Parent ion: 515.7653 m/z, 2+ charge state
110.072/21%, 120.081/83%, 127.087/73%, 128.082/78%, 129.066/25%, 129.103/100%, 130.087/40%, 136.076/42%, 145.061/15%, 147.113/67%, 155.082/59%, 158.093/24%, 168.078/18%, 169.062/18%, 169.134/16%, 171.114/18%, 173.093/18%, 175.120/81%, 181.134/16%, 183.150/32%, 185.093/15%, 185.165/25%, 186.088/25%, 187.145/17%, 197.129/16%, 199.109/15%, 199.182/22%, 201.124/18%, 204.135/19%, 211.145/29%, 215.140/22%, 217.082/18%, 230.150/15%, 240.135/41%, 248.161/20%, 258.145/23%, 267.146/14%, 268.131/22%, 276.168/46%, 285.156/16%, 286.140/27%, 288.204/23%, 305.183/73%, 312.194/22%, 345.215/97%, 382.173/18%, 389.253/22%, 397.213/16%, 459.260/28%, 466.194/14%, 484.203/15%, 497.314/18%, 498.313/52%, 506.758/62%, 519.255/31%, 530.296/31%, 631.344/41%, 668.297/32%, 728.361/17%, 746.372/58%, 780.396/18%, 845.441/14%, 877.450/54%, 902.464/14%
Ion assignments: 147.113 -> y1 +K | 248.161 -> y2 +T | 345.215 -> y3 +P | 459.260 -> y4 +N | 530.296 -> y5 +A | 631.344 -> y6 +T | 746.372 -> y7 +D | 845.441 -> y8 +V | 902.464 -> y9 +G | 186.088 -> b2 +QG | 285.156 -> b3 +V | 129.103 -> y1-H2O | 130.087 -> y1-NH3 | 230.150 -> y2-H2O | 728.361 -> y7-H2O | 168.078 -> b2-H2O | 169.062 -> b2-NH3 | 267.146 -> b3-H2O | 268.131 -> b3-NH3 | 382.173 -> b4-H2O | 484.203 -> b5-NH3 | 668.297 -> b7-H2O | 158.093 -> a2 | 506.758 -> p-H2O++
Candidate peptides: {"QGVDTANPTK": 0.99}
PTMs: none; Calculated monoisotopic mass: 1029.5091 Da; Precursor mass error: +6.7 ppm; Neutral mass: 1029.516 Da; Order not fixed by the main ion series: none

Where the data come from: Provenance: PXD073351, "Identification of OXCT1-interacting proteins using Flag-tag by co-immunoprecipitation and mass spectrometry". In terms of species, the sample is from Homo sapiens. Sample details: strain: Huh7; material: cells; extract: Flag immunoprecipitate, in-gel trypsin digest. Protein cleavage by trypsin. Fragmentation by HCD; spectra measured on Q Exactive HF-X.